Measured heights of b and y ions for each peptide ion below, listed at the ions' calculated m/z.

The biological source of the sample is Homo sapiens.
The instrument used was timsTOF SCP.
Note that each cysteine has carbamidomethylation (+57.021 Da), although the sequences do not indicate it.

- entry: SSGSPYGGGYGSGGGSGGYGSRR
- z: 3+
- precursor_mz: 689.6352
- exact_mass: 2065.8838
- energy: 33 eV
Peak m/z	Intensity	annotation
319.1248	53	b4
477.2310	74	y10^2+
505.7418	45	y11^2+
577.7685	88	y13^2+
579.2409	50	b6
636.2624	58	b7
659.3002	22	y14^2+
687.8109	69	y15^2+
693.2839	75	b8
716.3217	42	y16^2+
744.8323	59	y17^2+
826.3640	62	y18^2+
874.8904	100	y19^2+
913.3687	27	b10
918.4064	62	y20^2+
946.8934	91	b22^2+
946.9172	59	y21^2+
1097.5083	25	y12
$$$$

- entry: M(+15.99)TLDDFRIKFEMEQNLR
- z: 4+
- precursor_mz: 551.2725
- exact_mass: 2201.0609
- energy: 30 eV
Peak m/z	Intensity	annotation
249.0904	56	b2
288.2030	72	y2
395.6974	73	y6^2+
402.2459	39	y3
460.2187	61	y7^2+
530.3045	36	y4
533.7529	58	y8^2+
597.8004	27	y9^2+
642.3263	23	b10^2+
659.3471	100	y5
790.3876	39	y6
919.4302	59	y7
920.9542	67	y14^2+
977.4962	69	y15^2+
1066.4987	52	y8
$$$$

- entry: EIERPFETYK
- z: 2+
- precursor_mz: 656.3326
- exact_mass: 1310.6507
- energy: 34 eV
Peak m/z	Intensity	annotation
310.1761	100	y2
411.2238	47	y3
528.2776	42	b4
625.3304	25	b5
772.3988	36	b6
784.3876	49	y6
901.4414	26	b7
1002.4891	53	b8
1165.5524	35	b9
$$$$

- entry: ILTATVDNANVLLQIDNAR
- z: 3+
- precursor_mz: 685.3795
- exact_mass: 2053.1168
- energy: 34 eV
Peak m/z	Intensity	annotation
360.1990	55	y3
415.2299	100	y7^2+
475.2259	42	y4
588.3100	93	y5
716.3686	44	y6
829.4526	48	y7
942.5367	45	y8
1013.5262	49	b10
1112.5946	60	b11
1340.7280	68	y12
$$$$

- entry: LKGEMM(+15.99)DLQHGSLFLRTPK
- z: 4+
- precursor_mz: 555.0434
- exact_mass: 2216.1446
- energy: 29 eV
Peak m/z	Intensity	annotation
428.2504	54	b4
437.7791	54	y7^2+
481.2951	69	y8^2+
501.3144	19	y4
509.8058	63	y9^2+
559.2908	68	b5
578.3353	73	y10^2+
614.3984	54	y5
642.3646	100	y11^2+
672.3077	41	b12^2+
698.9066	54	y12^2+
706.3262	41	b6
756.4201	30	y13^2+
761.4669	10	y6
895.4580	23	y15^2+
1018.6044	54	y9
$$$$

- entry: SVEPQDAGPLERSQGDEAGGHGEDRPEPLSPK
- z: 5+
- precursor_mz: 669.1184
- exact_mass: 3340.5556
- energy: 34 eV
Peak m/z	Intensity	annotation
244.1656	53	y2
316.1503	41	b3
331.1976	58	y3
462.2691	74	y8^2+
541.2617	25	b5
541.3344	38	y5
584.3038	61	y10^2+
612.8146	51	y11^2+
640.3175	100	b12^2+
670.3770	61	y6
709.8548	55	y13^2+
738.3655	37	y14^2+
747.8628	38	b14^2+
767.4298	34	y7
773.8840	58	y15^2+
776.3735	77	b15^2+
924.4296	31	y18^2+
962.4376	39	b19^2+
$$$$